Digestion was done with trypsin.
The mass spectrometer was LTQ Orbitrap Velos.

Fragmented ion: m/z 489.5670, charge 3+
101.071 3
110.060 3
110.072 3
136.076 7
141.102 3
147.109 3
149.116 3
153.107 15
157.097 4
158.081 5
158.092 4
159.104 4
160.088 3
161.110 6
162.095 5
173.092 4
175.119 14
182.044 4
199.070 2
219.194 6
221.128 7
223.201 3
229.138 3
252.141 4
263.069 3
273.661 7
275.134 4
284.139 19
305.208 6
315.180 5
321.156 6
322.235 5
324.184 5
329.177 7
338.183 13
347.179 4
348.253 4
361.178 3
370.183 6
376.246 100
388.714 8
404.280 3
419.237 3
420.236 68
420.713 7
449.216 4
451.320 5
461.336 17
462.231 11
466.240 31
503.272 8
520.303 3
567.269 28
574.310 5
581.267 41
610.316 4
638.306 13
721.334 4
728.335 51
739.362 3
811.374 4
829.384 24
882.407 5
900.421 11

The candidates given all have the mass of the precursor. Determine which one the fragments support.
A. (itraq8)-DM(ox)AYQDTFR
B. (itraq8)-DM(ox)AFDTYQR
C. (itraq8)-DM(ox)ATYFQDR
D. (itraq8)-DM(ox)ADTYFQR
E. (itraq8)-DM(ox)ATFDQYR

(itraq8)-DM(ox)ATFDQYR, labeled E.

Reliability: firm
Explained peaks:
* 101.071 = imm Q
* 136.076 = imm Y
* 158.092 = y1-NH3
* 173.092 = int AT
* 175.119 = y1
* 321.156 = y2-NH3
* 338.183 = y2
* 420.236 = b1
* 449.216 = y3-NH3
* 466.240 = y3
* 567.269 = b2
* 574.310 = b3-CH4SO
* 581.267 = y4
* 610.316 = a3
* 638.306 = b3
* 728.335 = y5
* 739.362 = b4
* 811.374 = y6-H2O
* 829.384 = y6
* 882.407 = y7-H2O
* 900.421 = y7